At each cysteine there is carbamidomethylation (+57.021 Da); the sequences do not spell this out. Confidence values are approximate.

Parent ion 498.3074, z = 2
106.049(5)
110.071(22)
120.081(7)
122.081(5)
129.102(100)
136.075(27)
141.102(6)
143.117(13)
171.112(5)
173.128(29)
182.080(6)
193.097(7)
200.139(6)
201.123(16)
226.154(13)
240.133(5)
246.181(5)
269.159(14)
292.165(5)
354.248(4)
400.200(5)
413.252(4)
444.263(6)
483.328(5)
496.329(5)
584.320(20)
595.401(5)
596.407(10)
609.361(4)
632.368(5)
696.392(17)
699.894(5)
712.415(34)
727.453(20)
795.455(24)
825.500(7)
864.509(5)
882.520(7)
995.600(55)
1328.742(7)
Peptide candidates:
- GLIKAIMHL, 0.99
Modifications: none
Molecular formula: C46H82N12O10S
Monoisotopic mass: 994.5998 Da
Share of listed intensity explained: 40%
Bond coverage: 7 of 8
From protein: Focadhesin (FOCAD, Q5VW36)
Measured neutral mass: 994.600 Da
Fragment annotation: 269.159 -> y2, 400.200 -> y3, 584.320 -> y5, 712.415 -> y6, 825.500 -> y7, 413.252 -> y7++, 171.112 -> b2, 483.328 -> b5, 596.407 -> b6, 727.453 -> b7, 864.509 -> b8, 143.117 -> a2, 995.600 -> p, 444.263 -> internal KAIM, 110.071 -> imm H

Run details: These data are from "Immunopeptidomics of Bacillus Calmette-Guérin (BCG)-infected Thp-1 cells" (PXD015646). Recorded for this sample: organism: Homo sapiens infected with Mycobacterium bovis BCG; strain: THP-1; material: macrophage-like cells (PMA-differentiated); treatment: infection with BCG-GFP; extract: HLA class I-bound peptides (W6/32 immunoprecipitation); fraction: pooled odd HPLC fractions. Proteolytic digestion was not part of the sample preparation. What were the spectra measured on? Orbitrap Fusion Lumos.